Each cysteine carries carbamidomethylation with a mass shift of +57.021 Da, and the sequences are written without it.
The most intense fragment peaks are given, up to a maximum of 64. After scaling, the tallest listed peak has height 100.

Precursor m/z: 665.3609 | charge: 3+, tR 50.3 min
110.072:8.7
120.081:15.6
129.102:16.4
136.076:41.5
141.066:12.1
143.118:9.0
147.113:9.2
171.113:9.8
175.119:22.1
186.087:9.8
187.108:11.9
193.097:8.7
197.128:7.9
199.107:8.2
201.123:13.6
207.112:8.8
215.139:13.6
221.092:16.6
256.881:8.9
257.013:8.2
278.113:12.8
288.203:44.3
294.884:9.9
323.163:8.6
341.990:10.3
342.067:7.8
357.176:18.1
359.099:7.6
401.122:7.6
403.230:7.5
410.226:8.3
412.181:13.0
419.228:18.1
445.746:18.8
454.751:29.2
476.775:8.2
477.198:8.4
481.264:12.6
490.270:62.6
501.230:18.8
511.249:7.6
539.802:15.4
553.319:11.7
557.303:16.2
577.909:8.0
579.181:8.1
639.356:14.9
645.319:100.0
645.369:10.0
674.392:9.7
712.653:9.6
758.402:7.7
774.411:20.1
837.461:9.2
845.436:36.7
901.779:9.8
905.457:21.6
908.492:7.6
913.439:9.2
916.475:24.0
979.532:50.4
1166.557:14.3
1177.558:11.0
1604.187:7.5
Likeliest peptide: TNRPVAPTAAVASLPEGQSK [99%]
Formula: C85H144N26O29
Intensity explained: 50%
Bonds covered: 10 of 19
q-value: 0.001
Taxon: Phaffia rhodozyma
Neutral mass: 1993.061 Da
Termini: one end was not made by the enzyme
Explained peaks:
129.10,y1-H2O
143.12,int. VA-CO
147.11,y1
171.11,int. VA
186.09,int. GQ
197.13,int. PV
199.11,int. PT
201.12,int. SL
323.16,y6^2
410.23,b8-H2O^2
412.18,int. PEGQ
419.23,y4
445.75,b9-H2O^2
454.75,b9^2
481.26,b10-H2O^2
490.27,b10^2
539.80,b11^2
639.36,b6
645.32,y6
758.40,y7
837.46,b8
845.44,y8
908.49,b9
916.48,y9
979.53,b10

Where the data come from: The sample material stems from Phaffia rhodozyma. Conditions of this sample: strain: CBS 6938; material: cells; time: 12 h culture; extract: K-ε-GG ubiquitin remnant peptide enrichment. Digestion was done with trypsin. The instrument was Q Exactive HF-X, and the fragmentation method was HCD.